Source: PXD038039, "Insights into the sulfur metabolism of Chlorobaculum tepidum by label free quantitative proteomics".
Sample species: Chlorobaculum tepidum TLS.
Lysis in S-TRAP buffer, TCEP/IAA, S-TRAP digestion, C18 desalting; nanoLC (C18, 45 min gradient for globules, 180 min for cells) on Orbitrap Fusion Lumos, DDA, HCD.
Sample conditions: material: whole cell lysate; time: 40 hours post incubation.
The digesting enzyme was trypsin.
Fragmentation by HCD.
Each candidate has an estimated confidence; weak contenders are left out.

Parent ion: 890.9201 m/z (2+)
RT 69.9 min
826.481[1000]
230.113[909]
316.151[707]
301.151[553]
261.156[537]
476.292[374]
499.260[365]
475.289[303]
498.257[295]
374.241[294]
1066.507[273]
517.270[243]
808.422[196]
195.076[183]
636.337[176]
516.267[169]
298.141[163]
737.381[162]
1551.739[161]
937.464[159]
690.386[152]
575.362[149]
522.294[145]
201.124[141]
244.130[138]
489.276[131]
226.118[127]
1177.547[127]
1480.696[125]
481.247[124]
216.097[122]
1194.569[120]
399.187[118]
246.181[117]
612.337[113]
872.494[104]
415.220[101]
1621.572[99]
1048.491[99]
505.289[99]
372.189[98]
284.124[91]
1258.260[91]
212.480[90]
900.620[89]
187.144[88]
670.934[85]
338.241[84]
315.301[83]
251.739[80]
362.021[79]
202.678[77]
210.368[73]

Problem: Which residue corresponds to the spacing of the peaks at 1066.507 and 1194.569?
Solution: Between the peaks lies a gap of 128.062, matching glutamine (Q), for which the residue mass is 128.059.

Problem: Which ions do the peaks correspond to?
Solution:
246.181 → y2
522.294 → y4
636.337 → y5
737.381 → y6
808.422 → y7
937.464 → y8
1066.507 → y9
1194.569 → y10
1480.696 → y13
1551.739 → y14
230.113 → b2
301.151 → b3
372.189 → b4
1048.491 → y9-H2O
1177.547 → y10-NH3
284.124 → b3-NH3

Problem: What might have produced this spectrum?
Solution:
1. TQAANTQEEATNFEVK | firm, 99%

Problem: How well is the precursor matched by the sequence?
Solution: The error is -1.1 ppm relative to the theoretical m/z of 890.9210.